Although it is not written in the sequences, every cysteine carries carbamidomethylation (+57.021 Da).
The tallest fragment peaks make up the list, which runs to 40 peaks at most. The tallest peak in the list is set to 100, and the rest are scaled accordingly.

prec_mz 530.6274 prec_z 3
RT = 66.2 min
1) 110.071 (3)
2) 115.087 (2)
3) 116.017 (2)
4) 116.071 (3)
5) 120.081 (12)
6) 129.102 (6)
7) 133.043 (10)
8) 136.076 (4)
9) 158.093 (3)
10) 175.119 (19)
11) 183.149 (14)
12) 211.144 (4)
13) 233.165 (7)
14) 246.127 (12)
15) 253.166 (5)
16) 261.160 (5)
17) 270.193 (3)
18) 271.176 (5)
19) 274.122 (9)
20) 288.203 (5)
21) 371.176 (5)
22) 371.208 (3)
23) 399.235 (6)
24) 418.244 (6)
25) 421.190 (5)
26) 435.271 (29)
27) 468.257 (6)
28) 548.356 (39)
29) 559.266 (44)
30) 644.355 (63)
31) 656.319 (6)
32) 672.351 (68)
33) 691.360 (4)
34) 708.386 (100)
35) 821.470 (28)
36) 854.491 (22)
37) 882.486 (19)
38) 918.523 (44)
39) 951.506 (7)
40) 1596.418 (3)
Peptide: LRECLPLCIFLR [0.99]
Mods: only the fixed ones
Formula: C71H120N20O17S2
Cleavages seen: 10 of 11
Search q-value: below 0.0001
Precursor neutral mass: 1588.860 Da
Interpreted peaks: 120.08 -> immonium F, 133.04 -> immonium C(cam), 158.09 -> y1-NH3, 175.12 -> y1, 183.15 -> internal-LP-CO, 211.14 -> internal-LP, 233.17 -> internal-IF-CO, 246.13 -> internal-CL-CO, 253.17 -> b2-NH3, 261.16 -> internal-IF, 270.19 -> b2, 271.18 -> y2-NH3, 274.12 -> internal-CL, 288.20 -> y2, 371.18 -> internal-CLP, 399.24 -> b3, 418.24 -> y3-NH3, 421.19 -> internal-CIF, 435.27 -> y3, 548.36 -> y4, 559.27 -> b4, 644.36 -> a5, 672.35 -> b5, 691.36 -> y5-NH3, 708.39 -> y5, 821.47 -> y6, 854.49 -> a7, 882.49 -> b7, 918.52 -> y7

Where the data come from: Organism(s): Schistosoma mansoni. Recorded for this sample: material: esophageal fragment; time: adult, 45 days after mouse infection. Digestion protease: trypsin.